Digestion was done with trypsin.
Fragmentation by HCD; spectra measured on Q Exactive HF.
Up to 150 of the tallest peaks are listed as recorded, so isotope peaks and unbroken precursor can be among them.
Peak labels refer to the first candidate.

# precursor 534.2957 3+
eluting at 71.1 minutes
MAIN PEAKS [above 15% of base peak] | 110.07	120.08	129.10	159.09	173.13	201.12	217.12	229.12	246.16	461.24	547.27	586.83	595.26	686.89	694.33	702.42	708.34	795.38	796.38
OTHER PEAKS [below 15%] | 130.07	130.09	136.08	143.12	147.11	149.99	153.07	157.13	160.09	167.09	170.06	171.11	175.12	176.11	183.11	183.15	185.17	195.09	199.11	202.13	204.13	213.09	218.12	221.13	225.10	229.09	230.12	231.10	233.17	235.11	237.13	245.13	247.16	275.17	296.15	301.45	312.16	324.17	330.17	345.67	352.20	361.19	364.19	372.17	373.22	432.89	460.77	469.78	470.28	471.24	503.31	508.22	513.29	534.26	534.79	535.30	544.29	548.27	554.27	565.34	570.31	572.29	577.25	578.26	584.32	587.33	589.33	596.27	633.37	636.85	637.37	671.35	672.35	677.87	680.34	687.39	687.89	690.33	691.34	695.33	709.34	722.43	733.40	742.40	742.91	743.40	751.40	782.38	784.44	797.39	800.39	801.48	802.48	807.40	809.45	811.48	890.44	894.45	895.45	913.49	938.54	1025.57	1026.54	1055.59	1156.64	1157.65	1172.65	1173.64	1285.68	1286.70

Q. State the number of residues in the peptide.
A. 14 residues in total.

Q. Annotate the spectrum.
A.
110.07,H immonium
120.08,F immonium
199.11,y2-H2O
201.12,a2
202.13,a2 13C
213.09,internal ET-H2O
217.12,y2
218.12,y2 13C
225.10,internal SH
229.12,b2
230.12,b2 13C
231.10,internal ET
235.11,internal FS
237.13,internal HV
245.13,internal PF
312.16,b3-H2O
324.17,internal SHV
330.17,b3
364.19,y3
372.17,internal FSH
373.22,internal KPF
460.77,y8-H2O 2+
461.24,y4
469.78,y8 2+
470.28,internal KPFP
471.24,internal VFSH
513.29,y9 2+
586.83,y10 2+
587.33,y10 2+ 13C
589.33,y5
677.87,y12-H2O 2+
686.89,y12 2+
687.39,y12 2+ 13C
687.89,y12 2+ 13C2
702.42,y6
742.40,y13-H2O 2+
742.91,y13-H2O 2+ 13C
743.40,y13-H2O 2+ 13C2
751.40,y13 2+
782.38,b7-H2O
800.39,b7
801.48,y7
802.48,y7 13C
938.54,y8
1025.57,y9
1172.65,y10
1173.64,y10 13C

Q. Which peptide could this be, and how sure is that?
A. VETVFSHVLKPFPT
Assignment confidence: 0.99
Not ruled out: none close

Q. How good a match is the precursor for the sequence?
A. By calculation the m/z is 534.2960, which means an error of -0.5 ppm.